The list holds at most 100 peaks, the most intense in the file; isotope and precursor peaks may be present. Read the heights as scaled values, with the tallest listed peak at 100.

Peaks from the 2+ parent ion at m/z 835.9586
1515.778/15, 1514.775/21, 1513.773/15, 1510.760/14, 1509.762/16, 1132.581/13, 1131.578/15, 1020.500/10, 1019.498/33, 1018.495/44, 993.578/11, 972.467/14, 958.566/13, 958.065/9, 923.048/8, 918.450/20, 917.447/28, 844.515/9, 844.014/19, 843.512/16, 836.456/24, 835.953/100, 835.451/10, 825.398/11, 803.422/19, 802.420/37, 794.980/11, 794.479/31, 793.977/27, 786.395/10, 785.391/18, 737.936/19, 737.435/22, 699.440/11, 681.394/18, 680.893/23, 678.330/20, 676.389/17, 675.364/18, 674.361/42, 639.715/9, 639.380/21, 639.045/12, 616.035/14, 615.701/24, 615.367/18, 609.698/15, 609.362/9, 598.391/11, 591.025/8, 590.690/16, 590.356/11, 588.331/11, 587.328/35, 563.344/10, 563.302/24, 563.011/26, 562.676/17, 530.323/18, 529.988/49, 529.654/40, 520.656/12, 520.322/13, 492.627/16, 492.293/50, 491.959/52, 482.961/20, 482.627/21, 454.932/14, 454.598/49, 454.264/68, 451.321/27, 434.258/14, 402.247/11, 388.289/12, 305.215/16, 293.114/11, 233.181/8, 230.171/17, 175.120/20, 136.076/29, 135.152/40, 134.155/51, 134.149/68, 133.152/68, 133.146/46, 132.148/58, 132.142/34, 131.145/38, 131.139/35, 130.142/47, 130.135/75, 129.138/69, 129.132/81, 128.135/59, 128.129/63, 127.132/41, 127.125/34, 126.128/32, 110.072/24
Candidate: (tmtpro)-EEDFFTFK(tmtpro) [90%]
Calculated monoisotopic mass: 1669.8849 Da
Backbone bonds with an ion: 7 of 7
Protein match: UDP-glucuronosyltransferase (Ugt1a5, B2RT14)
Protein's organism: Mus musculus
Measured neutral mass: 1669.903 Da
Order not shown by the fragments: none
Fragment ions: 451.32 [y1] | 598.39 [y2] | 699.44 [y3] | 993.58 [y5] | 434.26 [b1] | 563.30 [b2] | 678.33 [b3] | 825.40 [b4] | 972.47 [b5] | 835.95 [prec++] | 305.22 [tag ion] | 126.13 [reporter] | 127.13 [reporter] | 127.13 [reporter] | 128.13 [reporter] | 128.14 [reporter] | 129.13 [reporter] | 129.14 [reporter] | 130.14 [reporter] | 130.14 [reporter] | 131.14 [reporter] | 131.15 [reporter] | 132.14 [reporter] | 132.15 [reporter] | 133.15 [reporter] | 133.15 [reporter] | 134.15 [reporter] | 134.16 [reporter] | 135.15 [reporter] | 836.46 [prec++ M+1]

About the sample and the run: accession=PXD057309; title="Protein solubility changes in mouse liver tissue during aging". The material is from Mus musculus. The study examines how protein solubility changes in mouse liver with age, profiling soluble and insoluble (insolubilome) protein fractions. Liver tissue fractions from mice of different ages were TMT 18-plex labelled, pooled and fractionated, so each run holds all conditions. Experimental condition: run type: fraction series; material: liver; fraction: 40. Enzyme used for proteolysis: trypsin. The instrument in this experiment was Orbitrap Exploris 480; ions were fragmented by HCD.